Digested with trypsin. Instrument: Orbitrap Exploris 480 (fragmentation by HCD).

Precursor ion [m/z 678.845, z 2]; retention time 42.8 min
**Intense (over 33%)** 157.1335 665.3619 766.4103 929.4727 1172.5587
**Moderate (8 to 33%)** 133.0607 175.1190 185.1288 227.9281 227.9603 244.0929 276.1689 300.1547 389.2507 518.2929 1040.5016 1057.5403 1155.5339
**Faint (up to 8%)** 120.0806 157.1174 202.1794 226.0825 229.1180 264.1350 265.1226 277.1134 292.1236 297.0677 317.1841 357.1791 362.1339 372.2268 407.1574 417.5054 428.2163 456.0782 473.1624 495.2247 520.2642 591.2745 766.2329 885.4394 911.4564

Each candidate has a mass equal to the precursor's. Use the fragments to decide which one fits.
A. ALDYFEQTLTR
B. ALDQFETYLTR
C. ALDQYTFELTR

C = ALDQYTFELTR. Per candidate, the matched b and y ions number 7 for A, 9 for B and 13 for C.

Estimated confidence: 99%
Fragment ions: 175.1190 is y1 | 276.1689 is y2 | 389.2507 is y3 | 518.2929 is y4 | 665.3619 is y5 | 766.4103 is y6 | 929.4727 is y7 | 1057.5403 is y8 | 1172.5587 is y9 | 185.1288 is b2 | 300.1547 is b3 | 428.2163 is b4 | 591.2745 is b5 | 372.2268 is y3-17 | 911.4564 is y7-18 | 1040.5016 is y8-17 | 520.2642 is y8-18^2 | 1155.5339 is y9-17 | 157.1335 is a2 | 229.1180 is int(LD) | 244.0929 is int(DQ) | 357.1791 is int(LDQ) | 407.1574 is int(DQY) | 120.0806 is Imm-F